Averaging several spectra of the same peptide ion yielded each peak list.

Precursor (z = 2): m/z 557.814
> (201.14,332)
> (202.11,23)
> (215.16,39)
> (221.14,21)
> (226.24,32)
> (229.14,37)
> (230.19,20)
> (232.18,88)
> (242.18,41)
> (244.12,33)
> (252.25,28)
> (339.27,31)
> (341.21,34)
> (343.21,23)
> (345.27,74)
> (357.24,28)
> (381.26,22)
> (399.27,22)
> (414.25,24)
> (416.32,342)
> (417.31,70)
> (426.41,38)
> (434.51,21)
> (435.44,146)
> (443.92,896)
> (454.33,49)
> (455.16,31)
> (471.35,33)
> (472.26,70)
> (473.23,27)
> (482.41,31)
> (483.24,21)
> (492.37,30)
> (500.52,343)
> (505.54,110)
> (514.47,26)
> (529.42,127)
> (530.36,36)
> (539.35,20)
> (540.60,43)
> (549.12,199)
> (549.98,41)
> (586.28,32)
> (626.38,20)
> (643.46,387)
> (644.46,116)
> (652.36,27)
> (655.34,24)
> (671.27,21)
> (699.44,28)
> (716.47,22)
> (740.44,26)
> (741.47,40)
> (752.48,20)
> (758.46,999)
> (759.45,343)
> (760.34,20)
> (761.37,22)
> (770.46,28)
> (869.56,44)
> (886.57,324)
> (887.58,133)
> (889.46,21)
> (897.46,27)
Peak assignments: 201.14: a2, 215.16: y2-NH3, 229.14: b2, 232.18: y2, 339.27: b3-H2O, 345.27: y3, 357.24: b3, 399.27: y4-NH3, 416.32: y4, 417.31: y4 isotope, 443.92: y8++, 454.33: b4-H2O, 472.26: b4, 473.23: b4 isotope, 500.52: y9++, 529.42: y5, 530.36: y5 isotope, 549.12: precursor-H2O++, 586.28: b5, 626.38: y6-NH3, 643.46: y6, 644.46: y6 isotope, 699.44: b6, 740.44: y7-H2O, 741.47: y7-NH3, 752.48: b7-H2O, 758.46: y7, 759.45: y7 isotope, 770.46: b7, 869.56: y8-NH3, 886.57: y8, 887.58: y8 isotope
Candidates:
1. DLKDNIALGR	99%
Modified residues: none
Elemental formula: C47H83N15O16
Theoretical neutral mass: 1113.6142 Da
Matched intensity: 83%
Bond coverage: 8 of 9
Protein: Chain length determinant protein (wzzB, P76372)
Organism: Escherichia coli
Stretches of unproven order: G9-R10

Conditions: Source organism: Escherichia coli. These are HCD spectra. Fragment m/z values are accurate only to about 0.5.